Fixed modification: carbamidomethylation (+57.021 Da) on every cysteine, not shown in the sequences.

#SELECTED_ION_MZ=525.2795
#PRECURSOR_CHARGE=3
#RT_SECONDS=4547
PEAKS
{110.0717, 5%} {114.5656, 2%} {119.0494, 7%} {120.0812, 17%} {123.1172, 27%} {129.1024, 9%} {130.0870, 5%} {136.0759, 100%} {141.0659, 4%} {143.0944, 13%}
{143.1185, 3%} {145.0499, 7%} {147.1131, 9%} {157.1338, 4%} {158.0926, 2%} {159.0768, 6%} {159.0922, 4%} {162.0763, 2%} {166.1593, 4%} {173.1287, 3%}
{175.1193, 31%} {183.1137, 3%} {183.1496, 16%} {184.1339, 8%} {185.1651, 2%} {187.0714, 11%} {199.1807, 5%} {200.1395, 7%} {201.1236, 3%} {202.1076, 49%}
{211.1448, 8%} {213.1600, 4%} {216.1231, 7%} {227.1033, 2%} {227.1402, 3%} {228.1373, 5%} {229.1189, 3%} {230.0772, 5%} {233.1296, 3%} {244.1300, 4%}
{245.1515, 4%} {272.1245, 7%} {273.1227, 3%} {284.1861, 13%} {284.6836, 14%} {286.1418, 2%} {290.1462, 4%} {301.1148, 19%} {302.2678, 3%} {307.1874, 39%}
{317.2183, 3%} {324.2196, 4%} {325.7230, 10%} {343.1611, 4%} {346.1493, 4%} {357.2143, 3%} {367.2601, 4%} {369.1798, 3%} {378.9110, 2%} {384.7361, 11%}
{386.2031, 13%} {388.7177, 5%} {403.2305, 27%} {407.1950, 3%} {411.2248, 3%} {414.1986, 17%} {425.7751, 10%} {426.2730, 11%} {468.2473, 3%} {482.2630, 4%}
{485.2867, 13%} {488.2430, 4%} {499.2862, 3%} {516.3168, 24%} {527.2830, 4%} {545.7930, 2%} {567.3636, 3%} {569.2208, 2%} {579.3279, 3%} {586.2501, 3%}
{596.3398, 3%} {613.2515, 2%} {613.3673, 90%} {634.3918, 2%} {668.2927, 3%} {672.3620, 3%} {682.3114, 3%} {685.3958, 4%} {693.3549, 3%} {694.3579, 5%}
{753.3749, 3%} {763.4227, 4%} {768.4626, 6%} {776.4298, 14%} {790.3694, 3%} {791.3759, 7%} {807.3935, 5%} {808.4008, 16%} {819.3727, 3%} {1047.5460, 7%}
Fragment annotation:
175.1193	y1
290.1462	y2
403.2305	y3
516.3168	y4
613.3673	y5
307.1874	y5 2+
776.4298	y6
388.7177	y6 2+
1047.5460	y9
187.0714	b2
301.1148	b3
414.1986	b4
527.2830	b5
158.0926	y1-NH3
386.2031	y3-NH3
499.2862	y4-NH3
596.3398	y5-NH3
682.3114	b7-NH3
159.0768	a2
273.1227	a3
183.1496	int. PI-CO
201.1236	int. IN[+0.9840]-CO
211.1448	int. PI
229.1189	int. IN[+0.9840]
230.0772	int. DN
272.1245	int. N[+0.9840]GV
286.1418	int. IN[+0.9840]G
343.1611	int. DNL
136.0759	imm Y
Proposed sequence: ADNLIN[+0.9840]GVYPIIDR
Match confidence: 95%
Monoisotopic mass: 1572.8148 Da | From protein: Uncharacterized protein (Esi_0012_0107, D8LDI8) | Location: 82-95 | Organism: Ectocarpus siliculosus

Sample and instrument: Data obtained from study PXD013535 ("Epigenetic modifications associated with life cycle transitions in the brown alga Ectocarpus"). The sample comes from Ectocarpus siliculosus. Conditions of this sample: strain: Ec32; material: histones from isolated nuclei; extract: acid-extracted histones, SDS-PAGE gel band, protease digest. The proteins underwent trypsin digestion. Instrument = Q Exactive HF-X; fragmentation = HCD.